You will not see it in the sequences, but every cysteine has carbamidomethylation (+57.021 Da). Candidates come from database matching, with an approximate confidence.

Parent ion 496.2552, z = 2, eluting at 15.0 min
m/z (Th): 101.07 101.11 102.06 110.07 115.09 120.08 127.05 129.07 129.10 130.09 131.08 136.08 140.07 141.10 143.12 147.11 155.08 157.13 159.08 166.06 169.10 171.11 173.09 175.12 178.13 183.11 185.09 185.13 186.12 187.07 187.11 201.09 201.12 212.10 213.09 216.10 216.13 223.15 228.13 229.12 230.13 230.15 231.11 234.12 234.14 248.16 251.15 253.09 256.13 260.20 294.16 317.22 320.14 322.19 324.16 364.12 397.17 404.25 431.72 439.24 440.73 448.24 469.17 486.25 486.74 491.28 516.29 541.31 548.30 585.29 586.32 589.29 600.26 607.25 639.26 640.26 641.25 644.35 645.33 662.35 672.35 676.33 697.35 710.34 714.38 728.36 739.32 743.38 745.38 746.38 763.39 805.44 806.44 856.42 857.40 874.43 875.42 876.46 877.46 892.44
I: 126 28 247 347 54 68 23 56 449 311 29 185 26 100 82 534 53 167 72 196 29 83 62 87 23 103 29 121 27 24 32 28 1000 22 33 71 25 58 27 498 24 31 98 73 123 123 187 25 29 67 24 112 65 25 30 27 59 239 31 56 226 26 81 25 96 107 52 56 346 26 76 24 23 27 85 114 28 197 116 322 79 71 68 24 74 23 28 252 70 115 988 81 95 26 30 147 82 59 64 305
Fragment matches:
147.11  y1
260.20  y2
317.22  y3
404.25  y4
491.28  y5
548.30  y6
662.35  y7
763.39  y8
892.44  y9
229.12  b2
129.10  y1-H2O
130.09  y1-NH3
745.38  y8-H2O
874.43  y9-H2O
875.42  y9-NH3
201.12  a2
143.12  int GI-CO
171.11  int GI
216.10  int TN
101.11  imm K
102.06  imm E
Interpretation: VETNGSSGIK 99%
Modifications: none
Precursor mass error: -2.4 ppm
Matched intensity: 52%
Backbone bonds with an ion: 9 of 9
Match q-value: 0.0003
Neutral mass: 990.496 Da
Stretches of unproven order: none

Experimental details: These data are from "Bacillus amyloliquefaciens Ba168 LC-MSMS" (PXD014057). This sample is of Bacillus amyloliquefaciens origin. Shotgun proteomic profiling of the secreted proteins of the biocontrol strain Bacillus amyloliquefaciens Ba168 to identify antimicrobial proteins active against apple blue mold (Penicillium expansum). A single culture supernatant protein sample was analysed; no comparative groups. Conditions of this sample: strain: Ba168 (CGMCC 6462); material: culture supernatant proteins; medium: inorganic nitrogen medium (glucose, ammonium sulfate); time: 72 h; extract: ammonium sulfate precipitate, tryptic digest. The proteins underwent trypsin digestion. Tandem mass spectra were obtained on Q Exactive.